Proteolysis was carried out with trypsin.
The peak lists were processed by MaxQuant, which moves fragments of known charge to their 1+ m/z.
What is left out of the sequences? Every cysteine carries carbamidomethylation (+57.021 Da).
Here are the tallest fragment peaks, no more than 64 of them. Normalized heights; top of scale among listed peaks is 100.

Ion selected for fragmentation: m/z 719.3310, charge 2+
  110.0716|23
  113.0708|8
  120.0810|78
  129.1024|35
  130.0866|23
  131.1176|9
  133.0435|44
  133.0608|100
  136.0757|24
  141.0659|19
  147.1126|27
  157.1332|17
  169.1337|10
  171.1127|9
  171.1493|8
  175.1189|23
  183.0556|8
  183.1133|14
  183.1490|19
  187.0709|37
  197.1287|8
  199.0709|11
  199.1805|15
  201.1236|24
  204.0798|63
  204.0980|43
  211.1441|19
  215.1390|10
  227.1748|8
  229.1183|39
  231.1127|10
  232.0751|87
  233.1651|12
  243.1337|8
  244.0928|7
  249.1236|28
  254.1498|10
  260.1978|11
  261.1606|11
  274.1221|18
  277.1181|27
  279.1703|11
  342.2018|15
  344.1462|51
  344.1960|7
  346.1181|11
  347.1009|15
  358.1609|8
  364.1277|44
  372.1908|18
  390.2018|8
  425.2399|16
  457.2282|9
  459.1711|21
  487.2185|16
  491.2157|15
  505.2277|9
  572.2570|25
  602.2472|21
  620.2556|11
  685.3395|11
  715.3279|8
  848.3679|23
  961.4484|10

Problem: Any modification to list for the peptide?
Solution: Nope.

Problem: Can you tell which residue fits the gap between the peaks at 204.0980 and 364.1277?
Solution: Delta = 160.0297; match: cysteine (C) with carbamidomethylation (residue mass 160.0306).

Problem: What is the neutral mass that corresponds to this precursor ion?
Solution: A neutral mass of 1436.647 Da follows from (m/z − 1.00728) × 2.

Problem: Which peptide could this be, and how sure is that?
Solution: EFLDDIDLICAN
How sure: 99%
Alternatives: none in contention

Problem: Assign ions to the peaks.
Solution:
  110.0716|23 ?
  113.0708|8 ?
  120.0810|78 imm F
  129.1024|35 ?
  130.0866|23 ?
  131.1176|9 ?
  133.0435|44 imm C(cam)
  133.0608|100 y1
  136.0757|24 ?
  141.0659|19 ?
  147.1126|27 ?
  157.1332|17 ?
  169.1337|10 ?
  171.1127|9 ?
  171.1493|8 ?
  175.1189|23 ?
  183.0556|8 ?
  183.1133|14 ?
  183.1490|19 ?
  187.0709|37 y2-NH3
  197.1287|8 ?
  199.0709|11 ?
  199.1805|15 ?
  201.1236|24 ?
  204.0798|63 ?
  204.0980|43 y2
  211.1441|19 ?
  215.1390|10 ?
  227.1748|8 ?
  229.1183|39 ?
  231.1127|10 ?
  232.0751|87 ?
  233.1651|12 ?
  243.1337|8 ?
  244.0928|7 ?
  249.1236|28 a2
  254.1498|10 ?
  260.1978|11 ?
  261.1606|11 ?
  274.1221|18 ?
  277.1181|27 b2
  279.1703|11 ?
  342.2018|15 internal-IDL
  344.1462|51 internal-LDD
  344.1960|7 ?
  346.1181|11 y3-H2O
  347.1009|15 y3-NH3
  358.1609|8 ?
  364.1277|44 y3
  372.1908|18 b3-H2O
  390.2018|8 b3
  425.2399|16 ?
  457.2282|9 internal-LDDI
  459.1711|21 internal-DDID
  487.2185|16 b4-H2O
  491.2157|15 internal-FLDD
  505.2277|9 b4
  572.2570|25 ?
  602.2472|21 b5-H2O
  620.2556|11 b5
  685.3395|11 ?
  715.3279|8 b6-H2O
  848.3679|23 b7
  961.4484|10 b8

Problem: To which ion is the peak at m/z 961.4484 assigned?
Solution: m/z 961.4484 = b8; the first 8 residues (EFLDDIDL), charge 1+.